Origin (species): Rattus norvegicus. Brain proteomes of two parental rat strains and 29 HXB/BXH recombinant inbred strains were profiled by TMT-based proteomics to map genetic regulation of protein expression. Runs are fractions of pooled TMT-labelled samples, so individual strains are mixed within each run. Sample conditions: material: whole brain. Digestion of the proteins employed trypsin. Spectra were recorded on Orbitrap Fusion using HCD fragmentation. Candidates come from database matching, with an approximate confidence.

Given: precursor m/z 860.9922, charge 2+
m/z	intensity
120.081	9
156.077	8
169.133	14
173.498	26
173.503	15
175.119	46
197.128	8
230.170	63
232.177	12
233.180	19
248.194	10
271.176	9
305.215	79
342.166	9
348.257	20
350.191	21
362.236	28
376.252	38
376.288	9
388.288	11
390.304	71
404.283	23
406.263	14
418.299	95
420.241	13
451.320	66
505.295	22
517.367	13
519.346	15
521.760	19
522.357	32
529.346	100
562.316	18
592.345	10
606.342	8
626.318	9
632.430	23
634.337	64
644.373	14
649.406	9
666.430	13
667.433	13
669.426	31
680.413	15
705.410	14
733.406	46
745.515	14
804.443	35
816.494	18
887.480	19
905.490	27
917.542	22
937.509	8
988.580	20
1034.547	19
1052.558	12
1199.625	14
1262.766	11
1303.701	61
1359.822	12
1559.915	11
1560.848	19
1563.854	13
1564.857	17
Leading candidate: (+304.21)-AEEVATFFAK(+304.21) (confidence 99%)
Modified residues: a TMTpro tag on the N-terminus and a TMTpro tag on K10
Formula: C68[13C]14H127N13[15N]4O22
Explained intensity: 39%
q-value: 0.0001
Observed mass: 1719.970 Da
Residues whose order the peaks leave open: none
Peak identities:
120.081	9	imm F
156.077	8	unassigned
169.133	14	unassigned
173.498	26	unassigned
173.503	15	unassigned
175.119	46	unassigned
197.128	8	unassigned
230.170	63	unassigned
232.177	12	unassigned
233.180	19	unassigned
248.194	10	unassigned
271.176	9	unassigned
305.215	79	tag ion
342.166	9	unassigned
348.257	20	a1
350.191	21	unassigned
362.236	28	unassigned
376.252	38	b1
376.288	9	unassigned
388.288	11	unassigned
390.304	71	unassigned
404.283	23	unassigned
406.263	14	unassigned
418.299	95	unassigned
420.241	13	unassigned
451.320	66	y1
505.295	22	b2
517.367	13	unassigned
519.346	15	unassigned
521.760	19	unassigned
522.357	32	y2
529.346	100	unassigned
562.316	18	unassigned
592.345	10	unassigned
606.342	8	a3
626.318	9	unassigned
632.430	23	unassigned
634.337	64	b3
644.373	14	unassigned
649.406	9	unassigned
666.430	13	unassigned
667.433	13	unassigned
669.426	31	y3
680.413	15	unassigned
705.410	14	a4
733.406	46	b4
745.515	14	unassigned
804.443	35	b5
816.494	18	y4
887.480	19	b6-18
905.490	27	b6
917.542	22	y5
937.509	8	unassigned
988.580	20	y6
1034.547	19	b7-18
1052.558	12	b7
1199.625	14	b8
1262.766	11	unassigned
1303.701	61	unassigned
1359.822	12	unassigned
1559.915	11	unassigned
1560.848	19	unassigned
1563.854	13	unassigned
1564.857	17	unassigned